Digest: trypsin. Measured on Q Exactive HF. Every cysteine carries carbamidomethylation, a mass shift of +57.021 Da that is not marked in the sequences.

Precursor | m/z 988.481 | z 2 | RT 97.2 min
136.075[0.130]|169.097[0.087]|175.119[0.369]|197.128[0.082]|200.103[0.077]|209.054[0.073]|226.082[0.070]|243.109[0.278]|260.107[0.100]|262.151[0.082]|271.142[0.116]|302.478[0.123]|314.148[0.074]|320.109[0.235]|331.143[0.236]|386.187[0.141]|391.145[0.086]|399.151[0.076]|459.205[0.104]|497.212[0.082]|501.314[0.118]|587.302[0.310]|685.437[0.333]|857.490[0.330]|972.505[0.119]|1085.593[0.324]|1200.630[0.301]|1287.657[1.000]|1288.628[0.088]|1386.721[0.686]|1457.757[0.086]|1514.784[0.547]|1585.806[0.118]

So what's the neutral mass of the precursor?
That works out to 1974.947 Da: (m/z − 1.00728) × 2.

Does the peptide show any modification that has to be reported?
Modifications to report: none.

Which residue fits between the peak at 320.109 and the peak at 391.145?
Between the peaks lies a gap of 71.036, matching alanine (A), for which the residue mass is 71.037.

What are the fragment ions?
  175.12 y1 +R
  501.31 y5
  685.44 y7 +AL
  857.49 y9 +GD
  972.51 y10 +D
  1085.59 y11 +L
  1200.63 y12 +D
  1287.66 y13 +S
  1386.72 y14 +V
  1457.76 y15 +A
  1514.78 y16 +G
  1585.81 y17 +A
  320.11 b3 +MGM
  391.15 b4 +A
  200.10 int. AAG
  260.11 int. GMA
  271.14 int. AAGA
  331.14 int. GMAA

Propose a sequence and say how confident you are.
MGMAAGAVSDLDGDALAAALR
Estimated confidence: firm, 99%

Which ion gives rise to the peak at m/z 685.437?
The ion y7 accounts for m/z 685.437: the last 7 residues (ALAAALR), charge 1+.

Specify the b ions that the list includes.
b3 and b4.

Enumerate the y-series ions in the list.
y1, y5, y7, y9, y10, y11, y12, y13, y14, y15, y16 and y17.